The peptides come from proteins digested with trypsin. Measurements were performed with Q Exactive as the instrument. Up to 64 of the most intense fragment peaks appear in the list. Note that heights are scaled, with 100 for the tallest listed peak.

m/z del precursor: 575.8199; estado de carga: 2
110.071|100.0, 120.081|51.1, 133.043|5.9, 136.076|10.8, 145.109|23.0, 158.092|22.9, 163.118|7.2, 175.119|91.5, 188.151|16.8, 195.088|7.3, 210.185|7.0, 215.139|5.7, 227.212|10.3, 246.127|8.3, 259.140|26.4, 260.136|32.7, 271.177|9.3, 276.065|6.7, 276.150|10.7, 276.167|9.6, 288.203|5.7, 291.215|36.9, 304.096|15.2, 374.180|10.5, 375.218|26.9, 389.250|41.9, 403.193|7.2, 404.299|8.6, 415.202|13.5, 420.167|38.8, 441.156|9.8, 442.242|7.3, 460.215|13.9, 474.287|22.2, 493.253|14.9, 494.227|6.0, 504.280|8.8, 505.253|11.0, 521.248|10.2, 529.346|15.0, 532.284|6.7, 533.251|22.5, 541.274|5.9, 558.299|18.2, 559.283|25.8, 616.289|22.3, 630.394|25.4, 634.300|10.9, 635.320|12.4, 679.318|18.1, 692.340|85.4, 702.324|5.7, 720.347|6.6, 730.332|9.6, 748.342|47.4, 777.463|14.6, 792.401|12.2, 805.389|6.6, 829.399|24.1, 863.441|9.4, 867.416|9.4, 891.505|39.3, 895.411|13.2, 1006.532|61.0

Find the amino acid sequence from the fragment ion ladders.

The precursor sits at m/z 575.8199 with charge 2+, so the neutral mass is 1149.625 Da.

y ladder (C-terminus first), start = water + proton (19.018):
y1 175.119: +156.101 = R
y2 288.203: +113.084 = L/I
y ion 529.346: +241.143 = a mass that would fit L/I + Q
y ion 630.394: +101.048 = T
y ion 777.463: +147.069 = F
y ion 891.505: +114.042 = N
Spacing between the final y ion and MH+: 259.13 = D with the terminal +144.10

With a proton (1.007) as the starting point, the b ladder from the N-terminus reads:
b1 260.136: +259.129 = D with the terminal +144.10
b2 374.180: +114.044 = N
b3 521.248: +147.068 = F
b5 679.318: +158.070 = a mass that would fit A + S, or G + T
b6 792.401: +113.083 = L/I
b7 863.441: +71.040 = A
End of the b ladder to MH+ - H2O: 269.18 = a mass that would fit L/I + R

Joining the ladders at b 679.318 and y 529.346: 57.02 = G

The match is (+144.10)-DNFTGLALR (calculated mass 1149.626 Da). The mass differences alone cannot distinguish L from I.

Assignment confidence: 99%
Peak labels: {"F immonium": 120.081, "tag ion": 145.109, "y1-NH3": 158.092, "y1": 175.119, "b1": 260.136, "y2-NH3": 271.177, "y2": 288.203, "b2": 374.180, "a3": 493.253, "b3": 521.248, "y5": 529.346, "y6": 630.394, "b5": 679.318, "y7": 777.463, "b6": 792.401, "b7": 863.441, "y8": 891.505}